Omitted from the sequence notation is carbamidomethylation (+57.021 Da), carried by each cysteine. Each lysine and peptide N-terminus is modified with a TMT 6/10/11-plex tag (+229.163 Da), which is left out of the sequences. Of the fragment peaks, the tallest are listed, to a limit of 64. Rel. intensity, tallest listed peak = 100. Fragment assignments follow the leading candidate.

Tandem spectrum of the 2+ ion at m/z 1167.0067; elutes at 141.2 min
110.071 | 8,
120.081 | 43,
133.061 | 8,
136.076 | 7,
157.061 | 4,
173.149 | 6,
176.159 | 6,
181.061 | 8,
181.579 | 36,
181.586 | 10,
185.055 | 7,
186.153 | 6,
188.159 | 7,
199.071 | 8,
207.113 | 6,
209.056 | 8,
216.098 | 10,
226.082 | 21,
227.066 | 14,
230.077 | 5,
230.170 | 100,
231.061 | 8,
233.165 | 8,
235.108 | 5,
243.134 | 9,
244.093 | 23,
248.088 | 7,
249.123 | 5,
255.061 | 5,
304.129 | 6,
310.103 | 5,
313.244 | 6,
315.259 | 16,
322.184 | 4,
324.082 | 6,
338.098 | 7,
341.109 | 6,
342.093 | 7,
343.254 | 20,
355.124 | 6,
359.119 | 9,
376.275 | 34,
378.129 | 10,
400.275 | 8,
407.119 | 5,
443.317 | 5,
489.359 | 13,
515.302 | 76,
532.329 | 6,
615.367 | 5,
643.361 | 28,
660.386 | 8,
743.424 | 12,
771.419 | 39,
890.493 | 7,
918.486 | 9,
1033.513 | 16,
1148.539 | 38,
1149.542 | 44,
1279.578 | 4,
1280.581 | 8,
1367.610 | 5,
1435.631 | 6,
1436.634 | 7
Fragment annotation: y1 133.061, y2 248.088, b1 343.254, b2 400.275, b3 515.302, b4 643.361, b5 771.419, b6 918.486, b7 1033.513, b8 1148.539, b9 1279.578, y2-H2O 230.077, y2-NH3 231.061, y3-H2O 359.119, b11-H2O 1435.631, a1 315.259, a4 615.367, a5 743.424, a6 890.493, FDD internal 378.129, Imm-F 120.081, whole tag 230.170, b8+i 1149.542, b11-H2O+i 1436.634
Top candidate: LGDQQFDDMSSFLENEDN
Conf.: almost certain
Competing matches: none
Mods: only the fixed ones; Chemical formula: C95[13C]4H146N23[15N]O39S; Calculated monoisotopic mass: 2332.0004 Da; Error: -0.7 ppm; Share of listed intensity explained: 59%; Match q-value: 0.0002

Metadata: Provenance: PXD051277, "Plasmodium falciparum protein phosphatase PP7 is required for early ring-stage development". Material from Plasmodium falciparum 3D7 was analysed. The proteins had been digested by trypsin. The fragmentation method was HCD, and the measurements were made on Orbitrap Eclipse.